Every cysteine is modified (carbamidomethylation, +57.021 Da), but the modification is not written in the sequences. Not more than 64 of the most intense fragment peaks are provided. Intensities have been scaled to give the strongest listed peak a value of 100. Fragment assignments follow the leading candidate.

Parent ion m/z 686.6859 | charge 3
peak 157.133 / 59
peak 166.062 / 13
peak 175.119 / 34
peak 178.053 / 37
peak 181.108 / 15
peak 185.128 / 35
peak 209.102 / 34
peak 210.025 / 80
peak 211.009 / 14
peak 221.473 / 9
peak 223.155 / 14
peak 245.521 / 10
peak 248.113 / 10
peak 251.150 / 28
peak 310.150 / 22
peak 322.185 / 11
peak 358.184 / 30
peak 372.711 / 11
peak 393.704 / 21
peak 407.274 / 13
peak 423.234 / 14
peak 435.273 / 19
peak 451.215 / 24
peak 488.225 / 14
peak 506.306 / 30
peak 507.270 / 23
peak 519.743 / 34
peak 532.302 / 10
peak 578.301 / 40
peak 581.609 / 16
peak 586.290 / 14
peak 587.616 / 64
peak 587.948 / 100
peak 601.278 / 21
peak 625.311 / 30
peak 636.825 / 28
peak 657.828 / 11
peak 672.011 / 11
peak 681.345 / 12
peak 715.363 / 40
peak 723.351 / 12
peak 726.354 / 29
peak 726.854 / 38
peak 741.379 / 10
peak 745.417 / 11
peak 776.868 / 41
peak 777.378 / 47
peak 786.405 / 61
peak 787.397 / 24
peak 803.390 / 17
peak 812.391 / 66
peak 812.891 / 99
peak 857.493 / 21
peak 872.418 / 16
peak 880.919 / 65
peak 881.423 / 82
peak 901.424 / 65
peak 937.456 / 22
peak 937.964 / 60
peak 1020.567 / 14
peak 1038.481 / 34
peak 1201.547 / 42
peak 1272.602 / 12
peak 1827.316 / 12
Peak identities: y1 +R at 175.119, y4 +NFA at 507.270, y5 +A at 578.301, y6 +H at 715.363, y6(2+) at 358.184, y7 +A at 786.405, y7(2+) at 393.704, y8 +D at 901.424, y8(2+) at 451.215, y9 +H at 1038.481, y9(2+) at 519.743, y10 +Y at 1201.547, y10(2+) at 601.278, y11(2+) +L at 657.828, y12(2+) +H at 726.354, y13(2+) +T at 776.868, y14(2+) +A at 812.391, y15(2+) +H at 880.919, y15(3+) at 587.616, y16(2+) +L at 937.456, y16(3+) at 625.311, b2 +AL at 185.128, b4 +LH at 435.273, b5 +A at 506.306, b7(2+) +TH at 372.711, b8 +L at 857.493, b9 +Y at 1020.567, b11(2+) +HD at 636.825, y14-H2O(2+) at 803.390, y15-NH3(2+) at 872.418, a2 at 157.133, a4 at 407.274, internal-HA-CO at 181.108, internal-HA at 209.102, internal-LH-CO at 223.155, internal-LH at 251.150, internal-HAT at 310.150, internal-LHA at 322.185, internal-LHAT at 423.234, y15(3+) 13C at 587.948, y12(2+) 13C at 726.854, y14(2+) 13C at 812.891, y15(2+) 13C at 881.423
Match: ALLHATHLYHDAHANFAR - almost certain, 99%
PTMs: none; Formula: C93H136N30O24; Calculated mass: 2057.0344 Da; Mass error: +0.7 ppm; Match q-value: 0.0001; Measured neutral mass: 2057.036 Da

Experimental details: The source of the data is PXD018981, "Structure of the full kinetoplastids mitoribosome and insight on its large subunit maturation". The study's record names Leishmania tarentolae and Trypanosoma cruzi cruzi. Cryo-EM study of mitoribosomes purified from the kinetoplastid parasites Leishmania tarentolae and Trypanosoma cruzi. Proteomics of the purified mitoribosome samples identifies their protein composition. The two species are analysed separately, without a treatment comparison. For digestion, trypsin was used. Run on Q Exactive.